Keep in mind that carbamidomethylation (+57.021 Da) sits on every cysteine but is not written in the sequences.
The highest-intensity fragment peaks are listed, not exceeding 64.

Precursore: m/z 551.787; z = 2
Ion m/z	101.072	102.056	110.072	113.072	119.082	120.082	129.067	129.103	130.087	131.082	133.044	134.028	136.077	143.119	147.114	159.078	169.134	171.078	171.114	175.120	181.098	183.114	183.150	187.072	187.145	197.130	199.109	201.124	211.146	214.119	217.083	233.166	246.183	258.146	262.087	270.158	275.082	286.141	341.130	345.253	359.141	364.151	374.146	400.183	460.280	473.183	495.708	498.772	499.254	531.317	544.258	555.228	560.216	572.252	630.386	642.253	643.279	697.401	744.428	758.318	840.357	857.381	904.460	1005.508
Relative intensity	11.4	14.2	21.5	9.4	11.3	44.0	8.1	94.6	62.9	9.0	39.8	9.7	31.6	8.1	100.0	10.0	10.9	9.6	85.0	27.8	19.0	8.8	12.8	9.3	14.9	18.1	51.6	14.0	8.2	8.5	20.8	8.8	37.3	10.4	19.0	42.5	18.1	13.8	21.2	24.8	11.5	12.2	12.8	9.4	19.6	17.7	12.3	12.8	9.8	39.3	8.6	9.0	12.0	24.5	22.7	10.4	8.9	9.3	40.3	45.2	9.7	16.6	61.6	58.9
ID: PTCNVADVVK, probability 0.99
Molecular formula: C46H79N13O16S
Monoisotopic mass: 1101.5488 Da
Explained intensity: 67%
Cleavages seen: 9 of 9
Protein: [Pyruvate dehydrogenase (acetyl-transferring)] kinase isozyme 3, mitochondrial (PDK3, Q15120)
Species: Homo sapiens
Order not shown by the fragments: none
Fragment ions:
* 147.114 = y1
* 129.103 = y1-18
* 171.114 = a2
* 130.087 = y1-17
* 904.460 = y8
* 1005.508 = y9
* 199.109 = b2
* 758.318 = b7
* 744.428 = y7
* 133.044 = immonium C(cam)
* 531.317 = y5
* 246.183 = y2
* 345.253 = y3
* 572.252 = b5
* 630.386 = y6
* 341.130 = b3-18
* 460.280 = y4
* 181.098 = b2-18
* 262.087 = internal TC
* 275.082 = internal CN
* 473.183 = b4
* 857.381 = b8
* 286.141 = internal VAD
* 359.141 = b3
* 159.078 = internal AD-28
* 840.357 = b8-17
* 400.183 = internal NVAD
* 187.072 = internal AD
* 555.228 = b5-17
* 544.258 = a5
* 214.119 = internal NV

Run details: The analysed material came from Homo sapiens. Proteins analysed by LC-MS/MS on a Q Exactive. Experimental condition: method: Q Exactive, LC-MS/MS. Precursor fragmentation: HCD.